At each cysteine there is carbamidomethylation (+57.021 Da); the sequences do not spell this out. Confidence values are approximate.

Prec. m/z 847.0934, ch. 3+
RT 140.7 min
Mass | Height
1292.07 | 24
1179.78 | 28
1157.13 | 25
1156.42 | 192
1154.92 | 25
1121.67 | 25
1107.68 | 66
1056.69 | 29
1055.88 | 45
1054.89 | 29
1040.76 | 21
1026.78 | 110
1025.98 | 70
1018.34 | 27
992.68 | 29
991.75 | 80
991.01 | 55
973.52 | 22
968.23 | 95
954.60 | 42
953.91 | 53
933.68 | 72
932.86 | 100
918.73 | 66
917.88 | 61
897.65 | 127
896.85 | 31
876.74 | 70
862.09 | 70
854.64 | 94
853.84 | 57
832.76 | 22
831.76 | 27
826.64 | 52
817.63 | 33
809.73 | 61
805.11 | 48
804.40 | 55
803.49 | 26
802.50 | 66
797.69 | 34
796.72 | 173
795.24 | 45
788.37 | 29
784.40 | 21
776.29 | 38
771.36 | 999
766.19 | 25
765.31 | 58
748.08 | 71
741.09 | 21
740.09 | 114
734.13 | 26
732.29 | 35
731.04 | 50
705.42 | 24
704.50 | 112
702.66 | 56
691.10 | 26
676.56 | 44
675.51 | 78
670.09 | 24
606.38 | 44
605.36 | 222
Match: LDPYWLYHLYDKDIVPFEGR, confident, 99%
Mods: none
Formula: C123H171N27O32
Share of listed intensity explained: 42%
Bond coverage: 5 of 19
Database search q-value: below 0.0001
Measured neutral mass: 2538.258 Da
Matched peaks: 605.36 y(5), 704.50 y(6), 817.63 y(7), 1156.42 y(18)(2+), 771.36 y(18)(3+), 675.51 b(5), 968.23 b(15)(2+), 932.86 y(8) or y(15)(2+), 606.38 y(5) 13C, 676.56 b(5) 13C, 705.42 y(6) 13C

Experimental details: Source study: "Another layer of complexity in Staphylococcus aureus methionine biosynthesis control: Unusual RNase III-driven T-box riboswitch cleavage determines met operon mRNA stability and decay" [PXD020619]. Species sampled: Staphylococcus aureus subsp. aureus str. Newman. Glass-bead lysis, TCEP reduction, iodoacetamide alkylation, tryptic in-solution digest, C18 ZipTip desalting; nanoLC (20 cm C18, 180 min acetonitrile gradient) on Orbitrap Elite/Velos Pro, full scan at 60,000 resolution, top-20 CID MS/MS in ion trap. Digestion protease: trypsin. Method used for fragmentation: CID. Fragment tolerance: 0.5 m/z.